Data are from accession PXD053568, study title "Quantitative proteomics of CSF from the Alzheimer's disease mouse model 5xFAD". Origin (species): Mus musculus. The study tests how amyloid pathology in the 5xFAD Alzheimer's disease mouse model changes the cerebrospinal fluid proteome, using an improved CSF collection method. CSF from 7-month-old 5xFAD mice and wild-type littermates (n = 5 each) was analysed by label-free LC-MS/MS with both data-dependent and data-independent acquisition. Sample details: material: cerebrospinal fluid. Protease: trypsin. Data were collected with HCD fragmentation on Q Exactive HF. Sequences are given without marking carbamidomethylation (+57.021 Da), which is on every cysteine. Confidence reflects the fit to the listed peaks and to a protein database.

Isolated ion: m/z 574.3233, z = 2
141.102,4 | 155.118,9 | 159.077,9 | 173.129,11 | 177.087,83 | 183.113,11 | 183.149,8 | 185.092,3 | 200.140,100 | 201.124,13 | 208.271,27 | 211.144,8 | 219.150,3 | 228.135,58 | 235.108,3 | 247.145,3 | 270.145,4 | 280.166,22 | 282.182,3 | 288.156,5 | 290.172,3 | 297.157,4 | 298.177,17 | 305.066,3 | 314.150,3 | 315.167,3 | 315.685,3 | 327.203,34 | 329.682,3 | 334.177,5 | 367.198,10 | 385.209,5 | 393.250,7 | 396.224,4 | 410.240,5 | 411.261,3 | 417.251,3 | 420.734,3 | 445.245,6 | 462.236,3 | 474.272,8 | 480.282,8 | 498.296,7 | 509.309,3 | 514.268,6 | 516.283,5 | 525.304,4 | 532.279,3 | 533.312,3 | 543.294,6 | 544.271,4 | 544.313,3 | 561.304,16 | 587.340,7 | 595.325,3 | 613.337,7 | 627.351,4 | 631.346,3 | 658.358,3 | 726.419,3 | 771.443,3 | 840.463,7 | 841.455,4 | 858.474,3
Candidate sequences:
1. NIVFSPLSISA: 0.99
Mods: none
Elemental formula: C53H86N12O16
Calculated mass: 1146.6285 Da
Mass error: +3.1 ppm
Cleavages seen: 8 of 10
Peaks accounted for: a2 (200.140); y2 (177.087); b2 (228.135); b3 (327.203); internal-SPL-H2O (280.166); internal-SPL (298.177); b5 (561.304); internal-LS (201.124); internal-LS-H2O (183.113); internal-LS-CO (173.129); y2-H2O (159.077); b4 (474.272); internal-PL (211.144); internal-PL-CO (183.149); y6 (587.340); internal-PLSIS (498.296); b8-H2O (840.463); b5-H2O (543.294); internal-FSPL (445.245); internal-VFS (334.177); internal-SIS (288.156); internal-SPLS (385.209); internal-SIS-H2O (270.145); a5 (533.312); internal-VF (247.145); internal-SP (185.092); b8 (858.474); y3 (290.172); internal-PLSI (411.261); internal-FS (235.108); b7 (771.443); b6 (658.358); internal-VF-CO (219.150)